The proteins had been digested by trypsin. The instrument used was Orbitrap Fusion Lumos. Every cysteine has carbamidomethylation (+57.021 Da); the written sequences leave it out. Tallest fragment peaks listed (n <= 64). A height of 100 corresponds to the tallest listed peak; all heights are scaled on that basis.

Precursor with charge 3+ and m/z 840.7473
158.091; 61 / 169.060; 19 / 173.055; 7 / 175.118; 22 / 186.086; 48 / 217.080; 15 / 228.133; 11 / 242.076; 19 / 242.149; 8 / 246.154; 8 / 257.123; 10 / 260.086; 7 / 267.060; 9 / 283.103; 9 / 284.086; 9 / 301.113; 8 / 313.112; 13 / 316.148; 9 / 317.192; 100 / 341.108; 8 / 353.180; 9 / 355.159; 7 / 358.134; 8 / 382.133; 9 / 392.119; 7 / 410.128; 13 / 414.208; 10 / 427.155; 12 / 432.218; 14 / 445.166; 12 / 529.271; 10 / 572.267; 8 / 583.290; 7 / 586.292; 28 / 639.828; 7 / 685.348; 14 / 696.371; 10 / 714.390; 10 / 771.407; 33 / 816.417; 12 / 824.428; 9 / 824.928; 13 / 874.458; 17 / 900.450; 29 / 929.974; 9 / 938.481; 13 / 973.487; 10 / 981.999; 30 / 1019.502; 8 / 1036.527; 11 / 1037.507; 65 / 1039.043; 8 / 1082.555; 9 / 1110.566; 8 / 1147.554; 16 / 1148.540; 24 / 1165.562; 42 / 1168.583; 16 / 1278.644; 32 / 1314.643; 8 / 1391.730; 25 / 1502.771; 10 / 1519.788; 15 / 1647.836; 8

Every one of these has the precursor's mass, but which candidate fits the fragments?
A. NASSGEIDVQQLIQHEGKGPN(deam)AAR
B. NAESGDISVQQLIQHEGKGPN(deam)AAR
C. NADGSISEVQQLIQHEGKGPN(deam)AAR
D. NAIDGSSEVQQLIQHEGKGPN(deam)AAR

Answer: C
How many b and y ions match? 20 for A, 20 for B, 26 for C and 22 for D.

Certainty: very strong, 99%
Fragment ions:
175.118 → y1
246.154 → y2
317.192 → y3
432.218 → y4
529.271 → y5
586.292 → y6
714.390 → y7
771.407 → y8
900.450 → y9
1037.507 → y10
1165.562 → y11
583.290 → y11^2+
1278.644 → y12
639.828 → y12^2+
1391.730 → y13
696.371 → y13^2+
1519.788 → y14
1647.836 → y15
824.428 → y15^2+
938.481 → y17^2+
981.999 → y18^2+
1110.566 → y21^2+
186.086 → b2
301.113 → b3
358.134 → b4
445.166 → b5
414.208 → y4-H2O
1019.502 → y10-H2O
1147.554 → y11-H2O
1148.540 → y11-NH3
1502.771 → y14-NH3
929.974 → y17-NH3^2+
973.487 → y18-NH3^2+
169.060 → b2-NH3
283.103 → b3-H2O
284.086 → b3-NH3
341.108 → b4-NH3
427.155 → b5-H2O
158.091 → a2
173.055 → int(DG)
217.080 → int(SE)
228.133 → int(VQ)
242.076 → int(DGS-H2O)
242.149 → int(QL)
257.123 → int(QQ)
260.086 → int(DGS)
316.148 → int(SEV)
355.159 → int(PN(deam)AA)
824.928 → y15^2+ isotope